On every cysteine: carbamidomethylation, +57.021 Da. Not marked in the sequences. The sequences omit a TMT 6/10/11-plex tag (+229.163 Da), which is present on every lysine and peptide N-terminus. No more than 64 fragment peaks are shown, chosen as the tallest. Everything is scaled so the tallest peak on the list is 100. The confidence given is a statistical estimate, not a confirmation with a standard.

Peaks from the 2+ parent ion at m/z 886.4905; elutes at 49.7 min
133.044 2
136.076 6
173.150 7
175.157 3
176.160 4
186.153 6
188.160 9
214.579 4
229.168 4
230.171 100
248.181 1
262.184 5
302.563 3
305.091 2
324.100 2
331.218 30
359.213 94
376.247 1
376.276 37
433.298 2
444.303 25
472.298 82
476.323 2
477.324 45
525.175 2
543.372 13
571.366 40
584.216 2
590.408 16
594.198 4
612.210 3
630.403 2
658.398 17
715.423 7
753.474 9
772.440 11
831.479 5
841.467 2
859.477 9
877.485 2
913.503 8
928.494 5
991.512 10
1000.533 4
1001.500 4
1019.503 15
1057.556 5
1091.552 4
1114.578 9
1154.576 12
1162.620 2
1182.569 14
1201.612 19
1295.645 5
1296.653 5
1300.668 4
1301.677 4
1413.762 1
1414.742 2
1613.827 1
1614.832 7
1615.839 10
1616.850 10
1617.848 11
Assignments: 376.276 y1 | 477.324 y2 | 590.408 y3 | 753.474 y4 | 913.503 y5 | 1000.533 y6 | 1057.556 y7 | 1114.578 y8 | 1201.612 y9 | 1300.668 y10 | 1413.762 y11 | 359.213 b1 | 472.298 b2 | 571.366 b3 | 658.398 b4 | 715.423 b5 | 772.440 b6 | 859.477 b7 | 1019.503 b8 | 1182.569 b9 | 1295.645 b10 | 841.467 b7-H2O | 1001.500 b8-H2O | 331.218 a1 | 444.303 a2 | 543.372 a3 | 630.403 a4 | 831.479 a7 | 991.512 a8 | 1154.576 a9 | 877.485 precursor-H2O 2+ | 305.091 internal GSC | 324.100 internal CY | 133.044 immonium C(cam) | 136.076 immonium Y | 230.171 intact tag | 1296.653 b10 iso1 | 1301.677 y10 iso1
Top hit: ELVSGGSCYITK
Estimated confidence: 99%
Modifications: only the fixed ones | Theoretical neutral mass: 1770.9592 Da | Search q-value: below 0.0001 | Source protein: Titin (Ttn, A2ASS6) | Protein's organism: Mus musculus | Measured neutral mass: 1770.966 Da | Residues whose order the peaks leave open: none

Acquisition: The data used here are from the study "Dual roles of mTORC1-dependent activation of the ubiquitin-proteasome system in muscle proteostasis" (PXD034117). Species of origin: Mus musculus. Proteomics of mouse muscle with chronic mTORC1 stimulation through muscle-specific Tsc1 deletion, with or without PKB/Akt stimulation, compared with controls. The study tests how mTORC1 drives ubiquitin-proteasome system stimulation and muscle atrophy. Experimental condition: material: skeletal muscle. enzyme=trypsin. Instrument of acquisition: Q Exactive HF.